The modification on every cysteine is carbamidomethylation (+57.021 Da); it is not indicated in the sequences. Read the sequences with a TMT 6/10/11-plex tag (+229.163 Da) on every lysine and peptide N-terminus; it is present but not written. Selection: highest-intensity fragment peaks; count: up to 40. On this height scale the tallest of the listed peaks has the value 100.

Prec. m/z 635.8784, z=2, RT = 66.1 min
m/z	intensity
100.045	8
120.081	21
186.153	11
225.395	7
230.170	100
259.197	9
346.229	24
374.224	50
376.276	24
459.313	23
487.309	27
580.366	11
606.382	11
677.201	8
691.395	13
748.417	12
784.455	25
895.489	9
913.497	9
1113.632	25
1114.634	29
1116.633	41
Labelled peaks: y1+ +K at 376.28, y3+ +GF at 580.37, y5+ +FG at 784.46, b2+ +GS at 374.22, b3+ +L at 487.31, b5+ +FG at 691.40, b6+ +G at 748.42, b7+ +F at 895.49, a1+ at 259.20, a2+ at 346.23, a3+ at 459.31, imm(F) at 120.08, intact tag at 230.17
Peptide call: GSLFGGFK
Posterior probability: 99%
Chemical formula: C55[13C]8H97N11[15N]2O14 | Precursor mass error: -5.1 ppm | Share of listed intensity explained: 70% | Cleavages seen: 5 of 7 | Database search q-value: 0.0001 | Protein match: Alcohol dehydrogenase 8a (adh8a, Q6P0S5) | Position in protein: 317-324 | Taxon: Danio rerio | Residues the ladder does not order: G1-S2, F4-G5

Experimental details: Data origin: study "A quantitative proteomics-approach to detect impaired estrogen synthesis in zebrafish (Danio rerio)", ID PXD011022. Sample organism: Danio rerio. Tissue homogenized in urea/thiourea/CHAPS/TEAB; TCEP reduction, iodoacetamide alkylation, overnight trypsin digestion; TMT-6plex labelling and pooling; nanoLC gradient 5–95% acetonitrile, data-dependent acquisition on Q Exactive. Experimental condition: material: liver; time: 21 days exposure. The proteins had been digested by trypsin. Instrument | Q Exactive.